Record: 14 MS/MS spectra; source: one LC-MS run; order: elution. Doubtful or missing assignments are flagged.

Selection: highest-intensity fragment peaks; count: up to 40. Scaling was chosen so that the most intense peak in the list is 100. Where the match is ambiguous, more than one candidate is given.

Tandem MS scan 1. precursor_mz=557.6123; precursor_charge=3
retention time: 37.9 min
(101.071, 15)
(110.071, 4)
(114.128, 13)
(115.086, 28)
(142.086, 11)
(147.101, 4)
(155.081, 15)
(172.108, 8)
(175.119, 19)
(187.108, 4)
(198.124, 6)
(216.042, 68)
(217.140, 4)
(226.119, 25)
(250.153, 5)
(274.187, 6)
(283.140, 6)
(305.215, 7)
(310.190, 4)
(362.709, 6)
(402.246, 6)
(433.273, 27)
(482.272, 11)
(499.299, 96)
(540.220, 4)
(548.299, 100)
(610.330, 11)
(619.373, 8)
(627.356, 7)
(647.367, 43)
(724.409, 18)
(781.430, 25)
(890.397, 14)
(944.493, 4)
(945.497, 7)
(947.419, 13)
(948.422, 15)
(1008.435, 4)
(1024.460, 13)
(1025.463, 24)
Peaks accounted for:
- 175.119: y1
- 274.187: y2
- 402.246: y3
- 499.299: y4
- 250.153: y4²⁺
- 627.356: y5
- 724.409: y6
- 362.709: y6²⁺
- 781.430: y7
- 1024.460: y8
- 433.273: b1
- 548.299: b2
- 647.367: b3
- 890.397: b4
- 947.419: b5
- 482.272: y4-NH3
- 610.330: y5-NH3
- 619.373: a3
- 155.081: GP internal
- 198.124: PQ-CO internal
- 226.119: PQ internal
- 283.140: GPQ internal
- 101.071: imm(Q)
- 216.042: imm(Y(ph))
- 305.215: cleaved tag
- 948.422: b5 iso1
ID: [TMTpro]-QDVY[Phospho]GPQPQVR 99%
Molecular formula: C64[13C]7H113N18[15N]2O24P; Bond coverage: 10 of 10; Order not fixed by the main ion series: none

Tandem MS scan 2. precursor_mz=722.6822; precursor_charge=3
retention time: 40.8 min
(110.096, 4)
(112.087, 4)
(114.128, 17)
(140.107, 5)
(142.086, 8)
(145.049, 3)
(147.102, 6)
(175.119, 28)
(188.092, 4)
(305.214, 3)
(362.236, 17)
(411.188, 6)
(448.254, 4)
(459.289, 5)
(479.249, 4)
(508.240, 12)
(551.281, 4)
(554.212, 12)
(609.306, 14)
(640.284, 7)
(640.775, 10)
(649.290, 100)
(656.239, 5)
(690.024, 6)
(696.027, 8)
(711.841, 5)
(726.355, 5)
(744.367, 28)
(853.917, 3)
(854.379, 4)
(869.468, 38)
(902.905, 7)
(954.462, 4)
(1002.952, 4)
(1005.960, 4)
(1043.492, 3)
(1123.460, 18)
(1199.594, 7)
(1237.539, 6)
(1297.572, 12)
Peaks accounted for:
- 175.119: y1
- 744.367: y6
- 479.249: y8²⁺
- 1297.572: y10
- 649.290: y10²⁺
- 854.379: y14²⁺
- 902.905: y15²⁺
- 362.236: b1
- 459.289: b2
- 869.468: b6
- 711.841: b10²⁺
- 726.355: y6-H2O
- 640.284: y10-H2O²⁺
- 640.775: y10-NH3²⁺
- 690.024: precursor-H3PO4³⁺
- 411.188: PPTD internal
- 508.240: PPPTD internal
- 554.212: PY[Phospho]GR internal
- 112.087: imm(R-NH3)
- 305.214: cleaved tag
ID: [TMTpro]-GPPPTDPY[Phospho]GRPPPYDR 90%
Molecular formula: C89[13C]7H142N23[15N]2O30P; Bond coverage: 6 of 15; Order not fixed by the main ion series: P3-D6, P7-Y8, G9-R10, P11-D15

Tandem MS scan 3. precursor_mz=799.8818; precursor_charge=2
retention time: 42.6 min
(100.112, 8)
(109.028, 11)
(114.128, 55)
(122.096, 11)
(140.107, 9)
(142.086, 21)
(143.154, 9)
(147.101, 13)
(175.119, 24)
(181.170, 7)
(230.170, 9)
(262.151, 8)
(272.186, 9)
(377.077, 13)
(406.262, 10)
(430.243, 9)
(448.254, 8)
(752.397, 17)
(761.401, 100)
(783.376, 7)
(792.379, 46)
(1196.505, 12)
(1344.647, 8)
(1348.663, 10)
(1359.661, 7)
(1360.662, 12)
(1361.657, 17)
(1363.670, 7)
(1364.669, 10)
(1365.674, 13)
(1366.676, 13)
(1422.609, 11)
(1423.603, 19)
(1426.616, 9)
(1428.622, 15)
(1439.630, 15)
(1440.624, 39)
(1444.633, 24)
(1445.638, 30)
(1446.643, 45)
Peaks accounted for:
- 175.119: y1
- 262.151: y2
- 406.262: b1
- 752.397: b4
ID: [TMTpro]-TVC[Carbamidomethyl]STY[Phospho]LQSR 85%
Molecular formula: C58[13C]7H109N16[15N]2O24PS; Bond coverage: 4 of 9; Order not fixed by the main ion series: V2-S4, T5-Q8

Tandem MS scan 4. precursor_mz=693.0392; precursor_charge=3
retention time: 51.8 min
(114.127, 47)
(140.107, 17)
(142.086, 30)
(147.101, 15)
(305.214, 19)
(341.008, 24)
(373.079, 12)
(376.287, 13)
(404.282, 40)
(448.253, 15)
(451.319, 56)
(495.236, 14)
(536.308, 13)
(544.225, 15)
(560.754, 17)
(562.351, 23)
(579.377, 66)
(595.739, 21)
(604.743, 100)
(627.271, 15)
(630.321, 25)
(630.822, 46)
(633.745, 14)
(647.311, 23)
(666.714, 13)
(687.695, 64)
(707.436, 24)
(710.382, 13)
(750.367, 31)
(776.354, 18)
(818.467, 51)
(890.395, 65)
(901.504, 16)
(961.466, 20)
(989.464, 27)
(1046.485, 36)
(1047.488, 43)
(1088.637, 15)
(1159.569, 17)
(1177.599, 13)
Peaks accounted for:
- 451.319: y1
- 579.377: y3
- 989.464: y6
- 495.236: y6²⁺
- 1046.485: y7
- 1159.569: y8
- 562.351: y3-NH3
- 1047.488: y7 iso1
ID: [TMTpro]-DQSIVALGWS[Phospho]GAGK[TMTpro] 45%; or [TMTpro]-AASRNRQEIT[Phospho]DK[TMTpro] 10%
More than one peptide fits the precursor and some of the fragments.

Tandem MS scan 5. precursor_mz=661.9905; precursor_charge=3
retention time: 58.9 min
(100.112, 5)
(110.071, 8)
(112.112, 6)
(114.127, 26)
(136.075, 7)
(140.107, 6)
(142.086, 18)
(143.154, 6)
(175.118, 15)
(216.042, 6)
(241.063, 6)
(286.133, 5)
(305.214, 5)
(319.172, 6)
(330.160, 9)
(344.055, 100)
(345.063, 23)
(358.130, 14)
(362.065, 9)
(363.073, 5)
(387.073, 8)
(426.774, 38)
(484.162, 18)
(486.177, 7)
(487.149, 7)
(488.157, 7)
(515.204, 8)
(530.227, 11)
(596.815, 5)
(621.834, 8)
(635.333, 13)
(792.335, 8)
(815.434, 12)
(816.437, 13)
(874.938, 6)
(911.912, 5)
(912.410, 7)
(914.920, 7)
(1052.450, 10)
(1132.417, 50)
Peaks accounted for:
- 175.118: y1
- 792.335: y6
- 1132.417: y8
- 426.774: b2²⁺
- 596.815: b4²⁺
- 136.075: imm(Y)
- 216.042: imm(Y(ph))
- 305.214: cleaved tag
ID: [TMTpro]-K[TMTpro]DPY[Phospho]PEEMMR 90%
Molecular formula: C71[13C]14H137N16[15N]4O27PS2; Bond coverage: 3 of 9; Order not fixed by the main ion series: K1-D2, P3-Y4, P5-M9

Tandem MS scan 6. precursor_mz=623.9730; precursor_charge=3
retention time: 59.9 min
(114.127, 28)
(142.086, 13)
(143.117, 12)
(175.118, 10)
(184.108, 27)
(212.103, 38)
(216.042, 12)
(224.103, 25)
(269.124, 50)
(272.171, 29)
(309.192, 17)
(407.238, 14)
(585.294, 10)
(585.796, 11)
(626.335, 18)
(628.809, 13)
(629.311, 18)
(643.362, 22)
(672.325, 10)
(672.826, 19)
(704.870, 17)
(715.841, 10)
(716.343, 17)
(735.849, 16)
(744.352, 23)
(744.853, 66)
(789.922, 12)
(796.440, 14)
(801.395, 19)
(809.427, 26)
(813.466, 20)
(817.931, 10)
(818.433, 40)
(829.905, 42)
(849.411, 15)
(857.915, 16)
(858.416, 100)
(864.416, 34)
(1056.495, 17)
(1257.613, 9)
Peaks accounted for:
- 175.118: y1
- 628.809: y11²⁺
- 864.416: b4
- 629.311: y11²⁺ iso1
ID: [TMTpro]-T[Phospho]QHLENSLSAETR 35%; or [TMTpro]-LFEDVRS[Phospho]WMFR 10%; or [TMTpro]-TQHLENSLSAET[Phospho]R 5%; or [TMTpro]-TQHLENS[Phospho]LSAETR 5%

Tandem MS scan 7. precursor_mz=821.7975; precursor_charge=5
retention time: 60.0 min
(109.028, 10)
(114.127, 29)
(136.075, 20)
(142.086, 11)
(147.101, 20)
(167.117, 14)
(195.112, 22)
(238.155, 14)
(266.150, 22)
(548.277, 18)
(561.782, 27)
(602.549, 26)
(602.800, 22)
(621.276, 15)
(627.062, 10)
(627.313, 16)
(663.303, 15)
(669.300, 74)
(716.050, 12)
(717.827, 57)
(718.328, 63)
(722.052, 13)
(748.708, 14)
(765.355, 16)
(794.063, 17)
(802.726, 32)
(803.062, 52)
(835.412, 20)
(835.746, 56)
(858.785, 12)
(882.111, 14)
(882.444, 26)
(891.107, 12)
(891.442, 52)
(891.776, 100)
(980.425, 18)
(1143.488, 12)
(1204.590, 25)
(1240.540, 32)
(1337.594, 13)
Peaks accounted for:
- 548.277: y5
- 663.303: y6
- 980.425: y9
- 1143.488: y10
- 1240.540: y11
- 1337.594: y12
- 669.300: y12²⁺
- 717.827: y13²⁺
- 802.726: b13³⁺
- 891.107: b16³⁺
- 266.150: PPA internal
- 136.075: imm(Y)
- 718.328: y13²⁺ iso1
- 803.062: b13³⁺ iso1
ID: [TMTpro]-RRPHK[TMTpro]EEEEEAY[Phospho]YPPAPPPYSETDSQASR 50%; or [TMTpro]-RRPHK[TMTpro]EEEEEAYY[Phospho]PPAPPPYSETDSQASR 40%
These differ only in where the modification sits.

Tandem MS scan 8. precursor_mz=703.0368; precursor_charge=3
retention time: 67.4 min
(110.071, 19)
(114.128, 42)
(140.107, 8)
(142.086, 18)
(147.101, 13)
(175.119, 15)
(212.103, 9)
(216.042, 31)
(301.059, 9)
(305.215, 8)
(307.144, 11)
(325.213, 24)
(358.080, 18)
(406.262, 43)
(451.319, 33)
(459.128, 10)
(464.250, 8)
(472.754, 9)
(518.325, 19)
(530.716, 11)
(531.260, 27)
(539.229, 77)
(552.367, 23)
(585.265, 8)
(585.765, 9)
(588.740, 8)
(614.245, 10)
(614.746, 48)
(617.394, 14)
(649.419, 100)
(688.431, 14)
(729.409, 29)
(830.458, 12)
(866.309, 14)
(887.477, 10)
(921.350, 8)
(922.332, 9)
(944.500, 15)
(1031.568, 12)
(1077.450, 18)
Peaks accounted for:
- 451.319: y1
- 552.367: y2
- 649.419: y3
- 325.213: y3²⁺
- 406.262: b1
- 729.409: b4
- 830.458: b5
- 887.477: b6
- 944.500: b7
- 358.080: GGY[Phospho] internal
- 459.128: TGGY[Phospho] internal
- 216.042: imm(Y(ph))
- 305.215: cleaved tag
ID: [TMTpro]-TPPETGGY[Phospho]ASLPTK[TMTpro] 85%; or [TMTpro]-TPPETGGYAS[Phospho]LPTK[TMTpro] 10%
These differ only in where the modification sits.
Molecular formula: C79[13C]14H150N17[15N]4O31P; Bond coverage: 8 of 13; Order not fixed by the main ion series: P2-E4, Y8-L11

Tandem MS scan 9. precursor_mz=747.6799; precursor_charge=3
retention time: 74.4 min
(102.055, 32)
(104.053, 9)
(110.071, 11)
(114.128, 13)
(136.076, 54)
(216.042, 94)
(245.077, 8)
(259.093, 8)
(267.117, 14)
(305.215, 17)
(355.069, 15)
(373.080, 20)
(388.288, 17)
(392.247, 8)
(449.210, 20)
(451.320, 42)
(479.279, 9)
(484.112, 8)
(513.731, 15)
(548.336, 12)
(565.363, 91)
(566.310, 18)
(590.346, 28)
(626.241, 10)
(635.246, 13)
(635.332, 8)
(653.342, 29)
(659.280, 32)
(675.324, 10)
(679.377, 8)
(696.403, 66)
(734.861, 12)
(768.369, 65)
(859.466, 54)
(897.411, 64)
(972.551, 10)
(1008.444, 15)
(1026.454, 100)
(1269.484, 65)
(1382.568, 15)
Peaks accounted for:
- 451.320: y1
- 565.363: y2
- 696.403: y3
- 859.466: y4
- 972.551: y5
- 392.247: b1
- 479.279: b2
- 566.310: b3
- 653.342: b4
- 768.369: b5
- 897.411: b6
- 1026.454: b7
- 1269.484: b8
- 1382.568: b9
- 548.336: y2-NH3
- 679.377: y3-NH3
- 635.332: b4-H2O
- 1008.444: b7-H2O
- 245.077: DE internal
- 259.093: EE internal
- 355.069: EY[Phospho]-H2O internal
- 373.080: EY[Phospho] internal
- 102.055: imm(E)
- 104.053: imm(M)
- 136.076: imm(Y)
- 216.042: imm(Y(ph))
- 305.215: cleaved tag
ID: [TMTpro]-SSSSDEEY[Phospho]IYMNK[TMTpro] 99%
Molecular formula: C81[13C]14H148N17[15N]4O36PS; Bond coverage: 12 of 12; Order not fixed by the main ion series: none

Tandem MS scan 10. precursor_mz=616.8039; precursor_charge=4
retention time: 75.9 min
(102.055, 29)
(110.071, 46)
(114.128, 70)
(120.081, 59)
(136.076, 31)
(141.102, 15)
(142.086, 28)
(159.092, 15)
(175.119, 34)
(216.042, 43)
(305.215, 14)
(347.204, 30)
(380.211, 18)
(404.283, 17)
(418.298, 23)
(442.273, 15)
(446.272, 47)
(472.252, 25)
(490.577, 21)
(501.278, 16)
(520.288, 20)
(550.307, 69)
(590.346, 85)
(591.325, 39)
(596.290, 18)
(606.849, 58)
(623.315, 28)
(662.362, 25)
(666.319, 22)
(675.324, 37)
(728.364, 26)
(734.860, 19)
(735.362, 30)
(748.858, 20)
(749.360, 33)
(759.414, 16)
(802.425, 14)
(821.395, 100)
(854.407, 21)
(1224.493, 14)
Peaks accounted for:
- 175.119: y1
- 418.298: b1
- 550.307: b7²⁺
- 606.849: b8²⁺
- 728.364: b9²⁺
- 821.395: b11²⁺
- 520.288: y4-CH4SO
- 591.325: y5-CH4SO
- 662.362: y6-CH4SO
- 759.414: y7-CH4SO
- 102.055: imm(E)
- 136.076: imm(Y)
- 216.042: imm(Y(ph))
- 305.215: cleaved tag
ID: [TMTpro]-LPPRSEDIY[Phospho]ADPAAYVM[Oxidation]R 90%
Molecular formula: C100[13C]7H168N25[15N]2O35PS; Bond coverage: 6 of 17; Order not fixed by the main ion series: P2-D7, A10-D11, P12-M17

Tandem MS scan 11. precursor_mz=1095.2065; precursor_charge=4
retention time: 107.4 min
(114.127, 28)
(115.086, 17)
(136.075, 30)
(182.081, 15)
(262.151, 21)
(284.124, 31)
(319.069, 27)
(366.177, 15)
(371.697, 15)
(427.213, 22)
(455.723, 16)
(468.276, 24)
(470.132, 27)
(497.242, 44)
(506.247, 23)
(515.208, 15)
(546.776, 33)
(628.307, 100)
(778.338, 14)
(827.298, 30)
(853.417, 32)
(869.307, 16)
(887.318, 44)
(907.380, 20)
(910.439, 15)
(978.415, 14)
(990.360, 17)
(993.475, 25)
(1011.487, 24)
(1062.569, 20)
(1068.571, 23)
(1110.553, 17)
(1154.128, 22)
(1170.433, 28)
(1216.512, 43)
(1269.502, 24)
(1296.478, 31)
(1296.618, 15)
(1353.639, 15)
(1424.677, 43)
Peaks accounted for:
- 182.081: y1
- 1216.512: y10
- 468.276: b1
- 628.307: b2
- 853.417: b4
- 910.439: b5
- 1011.487: b6
- 1110.553: b7
- 1296.618: b9
- 1353.639: b10
- 1424.677: b11
- 993.475: b6-H2O
- 284.124: PGE internal
- 470.132: PEY[Phospho] internal
- 515.208: PSGTGD internal
- 778.338: PPYYQE internal
- 827.298: PEY[Phospho]PPY internal
- 136.075: imm(Y)
ID: [TMTpro]-YC[Carbamidomethyl]PQGTVADGAPSGTGDC[Carbamidomethyl]PDPGEVPEY[Phospho]PPYYQEEAGY 45%; or [TMTpro]-YC[Carbamidomethyl]PQGTVADGAPSGTGDC[Carbamidomethyl]PDPGEVPEYPPY[Phospho]YQEEAGY 15%; or [TMTpro]-YC[Carbamidomethyl]PQGTVADGAPSGTGDC[Carbamidomethyl]PDPGEVPEYPPYY[Phospho]QEEAGY 10%; or [TMTpro]-YC[Carbamidomethyl]PQGTVADGAPSGTGDC[Carbamidomethyl]PDPGEVPEYPPYYQEEAGY[Phospho] 10%
These differ only in where the modification sits.

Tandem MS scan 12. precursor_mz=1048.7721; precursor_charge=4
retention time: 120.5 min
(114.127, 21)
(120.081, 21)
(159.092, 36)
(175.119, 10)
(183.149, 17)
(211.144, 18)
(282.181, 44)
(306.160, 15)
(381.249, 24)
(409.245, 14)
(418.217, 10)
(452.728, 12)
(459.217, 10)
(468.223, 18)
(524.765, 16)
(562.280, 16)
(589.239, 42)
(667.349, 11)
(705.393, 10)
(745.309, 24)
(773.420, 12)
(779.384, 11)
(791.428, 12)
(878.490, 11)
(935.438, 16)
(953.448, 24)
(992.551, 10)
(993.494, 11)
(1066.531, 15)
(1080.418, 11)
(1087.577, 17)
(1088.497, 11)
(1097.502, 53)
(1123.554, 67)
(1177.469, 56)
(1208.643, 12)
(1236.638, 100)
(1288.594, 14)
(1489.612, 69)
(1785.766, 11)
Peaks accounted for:
- 175.119: y1
- 1080.418: y9
- 1177.469: y10
- 589.239: y10²⁺
- 1489.612: y14
- 745.309: y14²⁺
- 1785.766: y18
- 1097.502: y22²⁺
- 1288.594: y26²⁺
- 779.384: b5
- 953.448: b7
- 1066.531: b8
- 1123.554: b9
- 1236.638: b10
- 1088.497: y22-H2O²⁺
- 935.438: b7-H2O
- 1208.643: a10
- 183.149: IP-CO internal
- 211.144: IP internal
- 282.181: PIA internal
- 381.249: IGIP internal
- 409.245: PPTI internal
ID: [TMTpro]-ENSGSSSIGIPIAVPTPSPPTIGPAAPGSAPGSQY[Phospho]GTMTR 90%
Molecular formula: C172[13C]7H289N46[15N]2O63PS; Bond coverage: 12 of 39; Order not fixed by the main ion series: E1-S5, P11-V14, P15-S18, P19-I22, G23-A26, P27-A30, G32-T39

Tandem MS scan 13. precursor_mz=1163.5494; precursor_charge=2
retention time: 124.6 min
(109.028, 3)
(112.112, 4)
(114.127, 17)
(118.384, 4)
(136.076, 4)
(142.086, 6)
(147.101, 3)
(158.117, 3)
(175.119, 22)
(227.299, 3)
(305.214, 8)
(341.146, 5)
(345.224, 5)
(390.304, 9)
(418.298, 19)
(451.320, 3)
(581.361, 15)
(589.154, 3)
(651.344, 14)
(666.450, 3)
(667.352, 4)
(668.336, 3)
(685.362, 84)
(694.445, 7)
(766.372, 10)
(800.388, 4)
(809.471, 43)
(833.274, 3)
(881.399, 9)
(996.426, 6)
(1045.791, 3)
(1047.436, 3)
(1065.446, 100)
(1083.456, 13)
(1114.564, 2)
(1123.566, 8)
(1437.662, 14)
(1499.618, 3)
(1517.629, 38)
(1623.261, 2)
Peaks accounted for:
- 175.119: y1
- 345.224: y3
- 685.362: y6
- 800.388: y7
- 1517.629: y12
- 418.298: b1
- 581.361: b2
- 694.445: b3
- 809.471: b4
- 667.352: y6-H2O
- 668.336: y6-NH3
- 1499.618: y12-H2O
- 390.304: a1
- 666.450: a3
- 1114.564: precursor-H3PO4²⁺
- 341.146: PNE internal
- 589.154: TY[Phospho]ED internal
- 833.274: PFTY[Phospho]ED internal
- 136.076: imm(Y)
- 305.214: cleaved tag
ID: [TMTpro]-IYIDPFTY[Phospho]EDPNEAVR 90%; or [TMTpro]-IYIDPFT[Phospho]YEDPNEAVR 5%
These differ only in where the modification sits.
Molecular formula: C97[13C]7H154N21[15N]2O35P; Bond coverage: 8 of 15; Order not fixed by the main ion series: P5-E9, P11-E13, A14-V15

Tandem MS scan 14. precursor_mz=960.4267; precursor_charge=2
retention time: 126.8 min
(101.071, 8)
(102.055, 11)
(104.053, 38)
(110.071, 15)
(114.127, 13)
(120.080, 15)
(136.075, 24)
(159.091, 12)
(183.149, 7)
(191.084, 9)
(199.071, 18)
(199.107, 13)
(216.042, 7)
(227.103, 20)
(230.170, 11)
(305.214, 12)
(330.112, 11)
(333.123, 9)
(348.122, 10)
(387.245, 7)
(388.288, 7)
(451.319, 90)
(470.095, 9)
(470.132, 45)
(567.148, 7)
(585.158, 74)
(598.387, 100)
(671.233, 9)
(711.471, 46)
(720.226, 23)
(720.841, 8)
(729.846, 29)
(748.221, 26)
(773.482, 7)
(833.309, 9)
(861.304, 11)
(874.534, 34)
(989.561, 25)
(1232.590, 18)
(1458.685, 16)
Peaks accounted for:
- 451.319: y1
- 598.387: y2
- 711.471: y3
- 874.534: y4
- 989.561: y5
- 1232.590: y6
- 1458.685: y8
- 729.846: y8²⁺
- 348.122: b3
- 720.841: y8-H2O²⁺
- 199.071: b2-H2O
- 330.112: b3-H2O
- 671.233: b6-NH3
- 102.055: a1
- 199.107: PE-CO internal
- 227.103: PE internal
- 333.123: SMN internal
- 470.132: PEY[Phospho] internal
- 585.158: PEY[Phospho]D internal
- 748.221: PEY[Phospho]DY internal
- 861.304: PEY[Phospho]DYL internal
- 104.053: imm(M)
- 120.080: imm(F)
- 136.075: imm(Y)
- 216.042: imm(Y(ph))
- 305.214: cleaved tag
ID: [Acetyl]-SSMNPEY[Phospho]DYLFK[TMTpro] 99%
Molecular formula: C78[13C]7H124N15[15N]2O29PS; Bond coverage: 8 of 11; Order not fixed by the main ion series: S1-M3, P5-E6

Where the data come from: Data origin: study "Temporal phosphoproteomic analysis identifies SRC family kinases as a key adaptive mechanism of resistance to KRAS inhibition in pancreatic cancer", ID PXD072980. Sample organism: Homo sapiens. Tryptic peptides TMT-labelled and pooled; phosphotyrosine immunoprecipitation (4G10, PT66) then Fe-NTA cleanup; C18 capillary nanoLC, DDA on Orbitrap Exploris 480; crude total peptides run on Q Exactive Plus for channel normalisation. The sample: strain: Panc 04.03; material: pancreatic cancer cells. The enzyme used for digestion was trypsin. The instrument was Orbitrap Exploris 480, and the fragmentation method was HCD.